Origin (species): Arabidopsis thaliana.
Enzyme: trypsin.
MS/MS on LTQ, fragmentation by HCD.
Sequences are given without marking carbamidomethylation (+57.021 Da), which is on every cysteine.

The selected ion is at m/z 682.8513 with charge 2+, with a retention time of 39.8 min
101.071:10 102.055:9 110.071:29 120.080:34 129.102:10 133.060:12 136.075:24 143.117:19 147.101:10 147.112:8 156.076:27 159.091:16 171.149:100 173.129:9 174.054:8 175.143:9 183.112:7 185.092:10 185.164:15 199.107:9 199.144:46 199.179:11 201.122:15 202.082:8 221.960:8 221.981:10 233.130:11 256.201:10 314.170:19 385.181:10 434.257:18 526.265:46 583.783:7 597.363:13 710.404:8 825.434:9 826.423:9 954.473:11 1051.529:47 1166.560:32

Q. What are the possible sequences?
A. VVDPEDYITSVK
Certainty: 99%
Not ruled out: none close

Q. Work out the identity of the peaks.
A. a2 (171.149), y9 (1051.529), y9^2 (526.265), b2 (199.144), y10 (1166.560), Y immonium (136.075), b3 (314.170), y4 (434.257), y8 (954.473), y1-H2O (129.102), E immonium (102.055), y7 (825.434), y6 (710.404), y1 (147.112), y10^2 (583.783)

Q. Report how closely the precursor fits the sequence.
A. The calculated m/z is 682.8508, so the error is +0.7 ppm.

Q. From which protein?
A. Jacalin-related lectin 35 (JAL35, O04309), residues 67 to 78; the same sequence is also encoded elsewhere (other genes: 3).

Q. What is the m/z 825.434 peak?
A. The m/z 825.434 peak is y7, meaning the last 7 residues (DYITSVK), charge 1+.